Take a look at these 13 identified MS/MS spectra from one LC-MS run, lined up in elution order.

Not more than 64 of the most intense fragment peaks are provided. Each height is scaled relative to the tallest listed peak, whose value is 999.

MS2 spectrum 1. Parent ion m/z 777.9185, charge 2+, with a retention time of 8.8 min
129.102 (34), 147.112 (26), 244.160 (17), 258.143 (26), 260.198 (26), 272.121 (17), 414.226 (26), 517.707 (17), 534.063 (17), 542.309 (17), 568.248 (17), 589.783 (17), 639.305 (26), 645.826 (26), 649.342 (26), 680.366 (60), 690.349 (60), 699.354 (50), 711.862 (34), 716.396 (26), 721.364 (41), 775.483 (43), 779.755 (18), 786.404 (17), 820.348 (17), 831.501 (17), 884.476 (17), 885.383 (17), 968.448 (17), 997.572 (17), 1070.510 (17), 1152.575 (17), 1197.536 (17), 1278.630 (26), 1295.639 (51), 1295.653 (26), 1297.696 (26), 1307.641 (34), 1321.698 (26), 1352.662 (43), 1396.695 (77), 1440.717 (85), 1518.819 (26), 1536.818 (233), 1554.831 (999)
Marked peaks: 129.102 y1-H2O+; 147.112 y1+; 258.143 b2+; 260.198 y2+; 589.783 b10-H2O++; 649.342 y11++; 786.404 b7+; 884.476 y7+; 1278.630 b11-NH3+; 1295.639 b11+; 1297.696 y11+; 1554.831 prec+
Candidates:
* EKGDKIDHC[Carbamidomethyl]IVIK, probability 0.90

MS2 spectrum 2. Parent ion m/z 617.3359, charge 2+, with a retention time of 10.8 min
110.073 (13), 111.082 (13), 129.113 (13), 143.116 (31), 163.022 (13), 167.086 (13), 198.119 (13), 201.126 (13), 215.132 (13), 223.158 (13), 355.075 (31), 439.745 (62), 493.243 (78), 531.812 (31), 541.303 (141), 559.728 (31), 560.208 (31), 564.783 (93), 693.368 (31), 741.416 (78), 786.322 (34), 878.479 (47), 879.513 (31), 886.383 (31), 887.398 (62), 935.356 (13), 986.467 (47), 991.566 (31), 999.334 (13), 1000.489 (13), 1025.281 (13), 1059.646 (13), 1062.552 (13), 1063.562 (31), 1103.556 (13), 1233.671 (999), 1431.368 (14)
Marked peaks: 110.073 H immonium; 129.113 R immonium; 439.745 y8++; 493.243 b5+; 531.812 y10++; 541.303 y5+; 693.368 b7+; 741.416 y7+; 878.479 y8+; 991.566 y9+; 1233.671 prec+
Candidates:
* GNAIHSLPTAPR, probability 0.90

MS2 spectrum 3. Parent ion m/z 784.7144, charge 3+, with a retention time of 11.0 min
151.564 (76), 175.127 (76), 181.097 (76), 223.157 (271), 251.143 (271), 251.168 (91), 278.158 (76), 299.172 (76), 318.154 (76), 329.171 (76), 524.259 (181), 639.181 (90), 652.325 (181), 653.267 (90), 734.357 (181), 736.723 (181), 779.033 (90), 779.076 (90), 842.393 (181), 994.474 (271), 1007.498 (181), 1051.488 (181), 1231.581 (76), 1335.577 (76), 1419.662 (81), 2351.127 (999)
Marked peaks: 223.157 a2+; 318.154 y6-NH3++; 652.325 y6+; 779.033 prec-NH3+++; 842.393 b15-NH3++; 994.474 y18++; 1007.498 y9+; 1051.488 y19++; 1231.581 y11+
Candidates:
* HLNTQGGYLHSHAHFYPTGSK, probability 0.90

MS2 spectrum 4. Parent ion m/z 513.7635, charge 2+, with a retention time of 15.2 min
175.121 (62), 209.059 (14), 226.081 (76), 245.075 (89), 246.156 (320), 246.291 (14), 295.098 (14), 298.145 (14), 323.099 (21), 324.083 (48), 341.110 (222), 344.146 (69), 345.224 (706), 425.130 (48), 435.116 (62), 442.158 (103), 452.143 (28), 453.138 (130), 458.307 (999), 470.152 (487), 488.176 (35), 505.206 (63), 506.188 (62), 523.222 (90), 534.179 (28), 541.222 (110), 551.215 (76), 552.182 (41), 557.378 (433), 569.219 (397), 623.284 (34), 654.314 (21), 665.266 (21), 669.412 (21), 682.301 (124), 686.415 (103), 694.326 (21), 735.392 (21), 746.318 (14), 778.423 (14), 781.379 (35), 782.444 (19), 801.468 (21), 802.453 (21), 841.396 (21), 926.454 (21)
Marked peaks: 175.121 y1+; 209.059 b2-NH3+; 226.081 b2+; 245.075 int DE; 246.156 y2+; 323.099 b3-H2O+; 324.083 b3-NH3+; 341.110 b3+; 344.146 int DEV; 345.224 y3+; 442.158 a4+; 452.143 b4-H2O+; 458.307 y4+; 470.152 b4+; 541.222 a5+; 551.215 b5-H2O+; 557.378 y5+; 569.219 b5+; 665.266 b6-NH3+; 682.301 b6+; 686.415 y6+; 781.379 b7+
Candidates:
* [Gln->pyro-Glu]-QNDEVIVAR, probability 0.99

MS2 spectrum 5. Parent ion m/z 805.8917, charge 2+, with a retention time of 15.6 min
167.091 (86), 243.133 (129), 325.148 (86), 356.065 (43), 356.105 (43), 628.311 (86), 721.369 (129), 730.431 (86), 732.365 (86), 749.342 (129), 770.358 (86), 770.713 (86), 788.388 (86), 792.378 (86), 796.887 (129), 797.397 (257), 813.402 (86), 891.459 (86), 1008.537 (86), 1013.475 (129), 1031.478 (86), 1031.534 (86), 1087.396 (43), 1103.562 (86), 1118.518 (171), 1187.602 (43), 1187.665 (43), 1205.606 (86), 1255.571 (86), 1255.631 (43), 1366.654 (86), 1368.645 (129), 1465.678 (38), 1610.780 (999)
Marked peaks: 243.133 b2+; 732.365 y12-H2O++; 796.887 prec-H2O++; 1013.475 y8-H2O+; 1031.478 y8+; 1118.518 y9+; 1255.571 y10+; 1368.645 y11+; 1610.780 prec+
Candidates:
* ELLHSSYVTEYNR, probability 0.90

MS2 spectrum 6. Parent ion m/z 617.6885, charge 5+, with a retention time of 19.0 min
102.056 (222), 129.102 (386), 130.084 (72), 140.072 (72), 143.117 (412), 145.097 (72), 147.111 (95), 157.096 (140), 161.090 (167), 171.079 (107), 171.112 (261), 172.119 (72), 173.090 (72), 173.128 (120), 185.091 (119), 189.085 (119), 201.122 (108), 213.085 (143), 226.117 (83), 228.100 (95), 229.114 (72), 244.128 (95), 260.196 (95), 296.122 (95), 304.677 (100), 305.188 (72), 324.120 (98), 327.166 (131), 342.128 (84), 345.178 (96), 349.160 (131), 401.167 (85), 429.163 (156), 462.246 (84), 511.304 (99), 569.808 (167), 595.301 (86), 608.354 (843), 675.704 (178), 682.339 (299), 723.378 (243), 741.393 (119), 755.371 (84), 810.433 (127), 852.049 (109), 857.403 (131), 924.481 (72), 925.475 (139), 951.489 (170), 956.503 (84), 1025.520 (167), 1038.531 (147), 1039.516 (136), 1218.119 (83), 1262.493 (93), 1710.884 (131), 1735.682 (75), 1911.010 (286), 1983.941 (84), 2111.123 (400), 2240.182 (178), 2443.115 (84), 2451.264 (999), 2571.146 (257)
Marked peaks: 102.056 E immonium; 129.102 y1-H2O+; 130.084 y1-NH3+; 143.117 a2+; 147.111 y1+; 171.112 b2+; 226.117 int SGV-H2O; 244.128 int SGV; 260.196 y2+; 304.677 y5++; 345.178 int TSGV; 349.160 int PNH; 462.246 int PNHI; 511.304 y4+; 608.354 y5+; 723.378 y6+; 951.489 y8+; 1038.531 y9+
Candidates:
* VATSGVENDTQIHSHFC[Carbamidomethyl]YSDLDPNHIK, probability 0.90

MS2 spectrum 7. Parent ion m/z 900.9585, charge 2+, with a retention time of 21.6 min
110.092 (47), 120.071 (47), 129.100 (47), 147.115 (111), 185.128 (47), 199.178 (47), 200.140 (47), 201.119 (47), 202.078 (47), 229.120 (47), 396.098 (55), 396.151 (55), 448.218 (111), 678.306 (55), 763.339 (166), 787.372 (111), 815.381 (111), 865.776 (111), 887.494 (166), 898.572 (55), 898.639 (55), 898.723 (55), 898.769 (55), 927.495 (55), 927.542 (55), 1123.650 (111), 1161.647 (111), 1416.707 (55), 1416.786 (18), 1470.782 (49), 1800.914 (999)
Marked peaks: 147.115 y1+; 202.078 b3+; 448.218 b5+; 678.306 b7+; 787.372 a8+; 815.381 b8+; 887.494 y8+; 1800.914 prec+
Candidates:
* GGSFVTEHVGDNIEVLK, probability 0.90

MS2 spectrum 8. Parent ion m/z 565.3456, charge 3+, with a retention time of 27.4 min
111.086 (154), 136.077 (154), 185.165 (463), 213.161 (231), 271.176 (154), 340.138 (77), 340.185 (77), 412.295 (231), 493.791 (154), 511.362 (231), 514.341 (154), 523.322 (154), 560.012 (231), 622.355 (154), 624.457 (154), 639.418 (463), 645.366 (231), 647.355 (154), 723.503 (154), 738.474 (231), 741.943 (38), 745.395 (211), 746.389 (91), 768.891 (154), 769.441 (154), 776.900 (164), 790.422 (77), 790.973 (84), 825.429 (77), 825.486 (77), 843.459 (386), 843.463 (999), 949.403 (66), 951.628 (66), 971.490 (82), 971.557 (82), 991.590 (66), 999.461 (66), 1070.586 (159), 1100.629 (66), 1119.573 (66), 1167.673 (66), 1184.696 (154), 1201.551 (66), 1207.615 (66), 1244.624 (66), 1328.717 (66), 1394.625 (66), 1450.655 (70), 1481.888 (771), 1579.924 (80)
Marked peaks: 185.165 a2+; 213.161 b2+; 271.176 y2-NH3+; 412.295 int GIKL; 511.362 b5+; 790.973 y14++; 843.459 y7+; 1070.586 y9+
Candidates:
* LVGIKLVQPTEDLLR, probability 0.99

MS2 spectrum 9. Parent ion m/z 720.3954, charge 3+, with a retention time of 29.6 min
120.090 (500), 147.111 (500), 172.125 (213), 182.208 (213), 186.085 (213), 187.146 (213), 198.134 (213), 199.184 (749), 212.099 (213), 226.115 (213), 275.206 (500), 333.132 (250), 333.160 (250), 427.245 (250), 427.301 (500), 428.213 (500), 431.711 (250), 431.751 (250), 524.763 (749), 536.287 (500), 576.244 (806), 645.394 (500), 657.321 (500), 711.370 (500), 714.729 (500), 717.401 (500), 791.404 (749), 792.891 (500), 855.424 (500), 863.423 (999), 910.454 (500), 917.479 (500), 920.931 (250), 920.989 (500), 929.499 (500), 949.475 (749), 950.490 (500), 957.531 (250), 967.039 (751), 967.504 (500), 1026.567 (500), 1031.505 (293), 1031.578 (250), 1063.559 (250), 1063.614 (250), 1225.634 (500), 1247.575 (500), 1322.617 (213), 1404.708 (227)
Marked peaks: 147.111 y1+; 199.184 a2+; 275.206 y2+; 714.729 prec-NH3+++; 791.404 y6+; 910.454 y16++; 949.475 y8+; 1026.567 b9+
Candidates:
* LLLSNKIEDAISAC[Carbamidomethyl]LDQKK, probability 0.90

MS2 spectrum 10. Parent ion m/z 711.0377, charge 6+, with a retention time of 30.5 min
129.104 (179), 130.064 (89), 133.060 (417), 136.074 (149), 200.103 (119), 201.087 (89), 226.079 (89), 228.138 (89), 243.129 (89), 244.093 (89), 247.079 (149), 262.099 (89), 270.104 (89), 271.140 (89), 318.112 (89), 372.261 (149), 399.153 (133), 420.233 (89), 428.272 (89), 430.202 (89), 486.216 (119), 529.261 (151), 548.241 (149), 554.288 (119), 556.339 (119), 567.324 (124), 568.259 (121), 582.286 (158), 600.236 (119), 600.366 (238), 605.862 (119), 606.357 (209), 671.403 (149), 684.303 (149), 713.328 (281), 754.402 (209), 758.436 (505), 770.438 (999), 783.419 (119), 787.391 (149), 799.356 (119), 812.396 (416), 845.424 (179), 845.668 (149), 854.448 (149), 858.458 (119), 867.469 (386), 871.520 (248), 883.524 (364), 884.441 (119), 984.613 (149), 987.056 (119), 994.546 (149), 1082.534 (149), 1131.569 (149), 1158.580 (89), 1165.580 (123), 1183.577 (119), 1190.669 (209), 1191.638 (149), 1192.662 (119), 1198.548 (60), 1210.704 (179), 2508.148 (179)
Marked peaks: 372.261 y3+; 556.339 b5+; 600.366 y5+; 605.862 y11++; 671.403 y6+; 758.436 y7+; 770.438 b7+; 871.520 y8+; 883.524 b8+; 884.441 b17++; 984.613 y9+; 1198.548 b22++; 1210.704 y11+
Candidates:
* IKSNLDVLPDGNSDELGEQHSFGKIELDPELLSALDKPK, probability 0.90
Further peaks fit a co-eluting peptide: MDAPANLVAQATLSAQTNAEN [z=3] - 133.060 y1+; 318.112 b3+; 713.328 b7+; 812.396 b8+; 1183.577 b12+

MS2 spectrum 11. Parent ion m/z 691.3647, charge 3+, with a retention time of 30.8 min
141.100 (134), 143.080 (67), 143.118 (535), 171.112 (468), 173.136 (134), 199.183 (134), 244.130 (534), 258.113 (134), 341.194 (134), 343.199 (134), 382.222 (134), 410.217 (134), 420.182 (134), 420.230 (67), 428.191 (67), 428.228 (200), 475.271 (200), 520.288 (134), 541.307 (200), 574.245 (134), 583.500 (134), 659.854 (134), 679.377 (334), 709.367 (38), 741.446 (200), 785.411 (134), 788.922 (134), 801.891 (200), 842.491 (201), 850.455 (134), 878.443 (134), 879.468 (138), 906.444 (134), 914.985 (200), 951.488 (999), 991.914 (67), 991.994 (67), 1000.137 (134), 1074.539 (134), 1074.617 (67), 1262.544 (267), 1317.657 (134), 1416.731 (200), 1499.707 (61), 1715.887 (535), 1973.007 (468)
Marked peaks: 143.080 int AA; 143.118 a2+; 171.112 b2+; 244.130 int DK; 341.194 y3+; 343.199 int VDK; 410.217 y4-H2O+; 428.228 y4+; 541.307 y5+; 951.488 y18++; 1416.731 y13+; 1715.887 y16+; 1973.007 y19+
Candidates:
* VAADLDAVDKTMTSILSGHK, probability 0.90

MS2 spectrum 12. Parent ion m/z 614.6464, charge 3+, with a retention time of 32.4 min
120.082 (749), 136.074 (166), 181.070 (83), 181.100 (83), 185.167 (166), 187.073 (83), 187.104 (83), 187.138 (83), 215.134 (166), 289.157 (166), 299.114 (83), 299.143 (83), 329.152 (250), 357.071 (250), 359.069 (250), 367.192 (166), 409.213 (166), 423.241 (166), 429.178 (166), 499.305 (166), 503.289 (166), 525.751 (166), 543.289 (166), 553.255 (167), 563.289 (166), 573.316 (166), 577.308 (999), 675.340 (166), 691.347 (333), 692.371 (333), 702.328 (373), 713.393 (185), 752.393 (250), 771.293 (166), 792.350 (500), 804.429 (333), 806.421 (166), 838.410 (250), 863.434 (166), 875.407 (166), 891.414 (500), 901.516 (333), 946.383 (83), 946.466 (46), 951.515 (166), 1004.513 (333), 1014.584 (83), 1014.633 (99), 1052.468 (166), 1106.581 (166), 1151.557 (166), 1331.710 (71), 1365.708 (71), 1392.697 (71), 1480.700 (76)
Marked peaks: 120.082 F immonium; 136.074 Y immonium; 289.157 y5++; 409.213 y3+; 577.308 y5+; 691.347 y6+; 792.350 b6+; 838.410 y7+; 891.414 b7+; 951.515 y8+; 1004.513 b8+; 1151.557 b9+
Candidates:
* [Gln->pyro-Glu]-QKPEYYVLFNPAFSR, probability 0.90

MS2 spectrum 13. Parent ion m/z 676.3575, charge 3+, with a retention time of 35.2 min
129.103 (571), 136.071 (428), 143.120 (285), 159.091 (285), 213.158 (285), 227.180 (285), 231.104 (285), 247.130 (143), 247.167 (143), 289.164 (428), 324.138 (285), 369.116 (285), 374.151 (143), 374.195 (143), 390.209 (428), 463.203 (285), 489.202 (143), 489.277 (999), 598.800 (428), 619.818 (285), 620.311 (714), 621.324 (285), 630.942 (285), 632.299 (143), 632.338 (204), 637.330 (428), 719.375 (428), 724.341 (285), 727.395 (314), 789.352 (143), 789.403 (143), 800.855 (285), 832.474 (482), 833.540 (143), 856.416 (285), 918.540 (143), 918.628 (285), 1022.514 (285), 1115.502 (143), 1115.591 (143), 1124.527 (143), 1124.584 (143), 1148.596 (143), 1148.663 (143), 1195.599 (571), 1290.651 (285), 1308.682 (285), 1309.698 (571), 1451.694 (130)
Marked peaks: 289.164 y3+; 390.209 y4+; 489.277 y5+; 620.311 y6+; 719.375 y7+; 832.474 y8+; 1124.584 b10+; 1195.599 b11+; 1290.651 b12-H2O+; 1308.682 b12+
Candidates:
* ISDFIKFDTGALVMVTGGR, probability 0.90

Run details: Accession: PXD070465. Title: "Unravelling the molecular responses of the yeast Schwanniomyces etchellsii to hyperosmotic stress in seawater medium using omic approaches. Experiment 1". The protein sample was treated with trypsin for digestion. Data were collected on TripleTOF 6600+.